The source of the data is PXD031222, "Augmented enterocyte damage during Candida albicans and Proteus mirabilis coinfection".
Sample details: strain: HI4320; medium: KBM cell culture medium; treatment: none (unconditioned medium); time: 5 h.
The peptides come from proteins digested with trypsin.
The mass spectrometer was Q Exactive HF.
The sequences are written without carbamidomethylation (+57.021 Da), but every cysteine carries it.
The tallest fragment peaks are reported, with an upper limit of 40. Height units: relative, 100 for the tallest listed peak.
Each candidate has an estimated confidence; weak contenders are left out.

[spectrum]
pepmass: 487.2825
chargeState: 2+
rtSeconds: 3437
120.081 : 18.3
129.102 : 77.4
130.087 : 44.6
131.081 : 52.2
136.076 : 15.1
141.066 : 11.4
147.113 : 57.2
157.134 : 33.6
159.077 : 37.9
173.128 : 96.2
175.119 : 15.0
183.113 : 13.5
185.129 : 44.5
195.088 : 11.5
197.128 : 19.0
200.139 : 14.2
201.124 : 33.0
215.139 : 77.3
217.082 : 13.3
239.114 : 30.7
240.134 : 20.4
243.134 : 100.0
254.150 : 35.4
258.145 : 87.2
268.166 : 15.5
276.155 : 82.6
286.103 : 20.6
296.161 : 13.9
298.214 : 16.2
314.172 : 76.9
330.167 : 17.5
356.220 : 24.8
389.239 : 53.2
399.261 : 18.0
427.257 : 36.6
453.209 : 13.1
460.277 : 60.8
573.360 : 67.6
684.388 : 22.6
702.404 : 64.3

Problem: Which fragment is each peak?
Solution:
147.113: y1
276.155: y2
389.239: y3
460.277: y4
573.360: y5
702.404: y6
159.077: b2
129.102: y1-H2O
130.087: y1-NH3
258.145: y2-H2O
684.388: y6-H2O
141.066: b2-H2O
254.150: b3-H2O
131.081: a2
157.134: int. LA-CO
173.128: int. SL-CO
183.113: int. SL-H2O
185.129: int. LA
201.124: int. SL
215.139: int. LE-CO
243.134: int. LE
296.161: int. ELA-H2O
298.214: int. LAI
314.172: int. ELA
330.167: int. SLE
356.220: int. LEL
427.257: int. LELA

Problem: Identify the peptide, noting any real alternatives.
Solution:
1. ASLELAIEK - confident

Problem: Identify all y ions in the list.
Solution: y1, y2, y3, y4, y5 and y6.

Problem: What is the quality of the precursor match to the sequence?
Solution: With a calculated m/z of 487.2819, the error comes to +1.3 ppm.

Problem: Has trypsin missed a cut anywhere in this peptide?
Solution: Missed sites: 0.